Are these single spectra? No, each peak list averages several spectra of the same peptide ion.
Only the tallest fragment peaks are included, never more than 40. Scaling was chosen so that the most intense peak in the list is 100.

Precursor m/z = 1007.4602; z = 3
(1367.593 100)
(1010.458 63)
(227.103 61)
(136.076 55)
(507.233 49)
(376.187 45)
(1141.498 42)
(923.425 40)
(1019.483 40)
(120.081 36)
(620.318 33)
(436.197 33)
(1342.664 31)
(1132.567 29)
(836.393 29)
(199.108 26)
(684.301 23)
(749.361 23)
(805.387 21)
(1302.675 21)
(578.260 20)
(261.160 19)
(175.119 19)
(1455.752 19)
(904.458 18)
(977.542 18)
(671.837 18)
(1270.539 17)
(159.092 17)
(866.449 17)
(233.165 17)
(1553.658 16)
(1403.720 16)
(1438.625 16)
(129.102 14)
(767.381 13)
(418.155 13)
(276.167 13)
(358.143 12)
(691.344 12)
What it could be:
#1 FLDLFMVWC(+57.02)ALADAPEMSSSELAC(+57.02)TR	0.99
Elemental formula: C132H202N32O41S4
Monoisotopic mass: 3019.3588 Da
Backbone bonds with an ion: 18 of 25
From protein: Glutamate--cysteine ligase (gshA, P0A6W9)
Organism: Escherichia coli
Peak assignments:
- immonium F, 120.08
- immonium W, 159.09
- y1, 175.12
- internal-PE-CO, 199.11
- internal-PE, 227.10
- a2, 233.17
- b2, 261.16
- y2, 276.17
- internal-PEM, 358.14
- b3, 376.19
- internal-WC(+57.02)A, 418.16
- y3, 436.20
- y4, 507.23
- y5, 620.32
- y12^2+, 684.30
- y6, 749.36
- b6, 767.38
- y7, 836.39
- b7, 866.45
- y8, 923.43
- y9, 1010.46
- y10, 1141.50
- y11, 1270.54
- y12, 1367.59
- y13, 1438.63
- y14, 1553.66

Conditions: Source organism: Escherichia coli. Fragmented by HCD.